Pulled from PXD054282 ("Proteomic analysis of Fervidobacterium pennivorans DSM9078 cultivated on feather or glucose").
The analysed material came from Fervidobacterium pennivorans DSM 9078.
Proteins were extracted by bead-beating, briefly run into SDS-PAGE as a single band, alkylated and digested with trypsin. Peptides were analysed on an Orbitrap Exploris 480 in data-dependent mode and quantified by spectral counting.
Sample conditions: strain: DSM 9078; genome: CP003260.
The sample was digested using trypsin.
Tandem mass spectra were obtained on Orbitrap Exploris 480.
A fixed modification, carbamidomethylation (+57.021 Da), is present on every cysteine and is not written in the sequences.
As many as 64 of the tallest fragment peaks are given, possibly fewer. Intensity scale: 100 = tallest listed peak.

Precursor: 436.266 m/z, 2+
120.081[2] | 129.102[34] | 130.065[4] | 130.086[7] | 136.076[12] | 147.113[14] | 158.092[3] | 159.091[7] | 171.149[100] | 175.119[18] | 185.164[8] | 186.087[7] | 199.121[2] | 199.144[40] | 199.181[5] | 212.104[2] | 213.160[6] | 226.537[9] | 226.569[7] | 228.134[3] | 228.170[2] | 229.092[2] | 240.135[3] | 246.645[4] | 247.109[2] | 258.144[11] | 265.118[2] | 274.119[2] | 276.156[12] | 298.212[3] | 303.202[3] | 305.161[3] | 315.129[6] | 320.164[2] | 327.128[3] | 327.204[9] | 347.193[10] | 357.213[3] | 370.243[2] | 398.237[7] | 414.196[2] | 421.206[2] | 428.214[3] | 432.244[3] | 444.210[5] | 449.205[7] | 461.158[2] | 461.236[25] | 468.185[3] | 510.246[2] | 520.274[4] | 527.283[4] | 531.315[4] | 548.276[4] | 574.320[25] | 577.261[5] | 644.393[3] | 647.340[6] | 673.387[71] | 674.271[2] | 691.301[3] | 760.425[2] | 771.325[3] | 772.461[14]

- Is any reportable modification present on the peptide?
  Negative.

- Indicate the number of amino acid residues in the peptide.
  Its length is 8 residues.

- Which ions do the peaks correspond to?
  129.102 [y1-H2O], 130.086 [y1-NH3], 147.113 [y1], 158.092 [int NA-CO], 171.149 [a2], 185.164 [int VI-CO], 186.087 [int NA], 199.144 [b2], 213.160 [int VI], 228.134 [int IN], 258.144 [y2-H2O], 276.156 [y2], 298.212 [b3], 315.129 [int NAE], 327.204 [int VIN], 347.193 [y3], 398.237 [int VINA], 428.214 [int INAE], 444.210 [y4-NH3], 461.236 [y4], 574.320 [y5], 673.387 [y6], 772.461 [y7]

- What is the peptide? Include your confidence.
  VVVINAEK
How sure: 99%

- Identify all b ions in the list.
  b2 and b3.

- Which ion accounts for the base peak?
  What appears at m/z 171.149 is a2, namely the first 2 residues (VV), charge 1+, minus CO.

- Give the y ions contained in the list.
  y1, y2, y3, y4, y5, y6 and y7.

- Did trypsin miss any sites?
  There are none.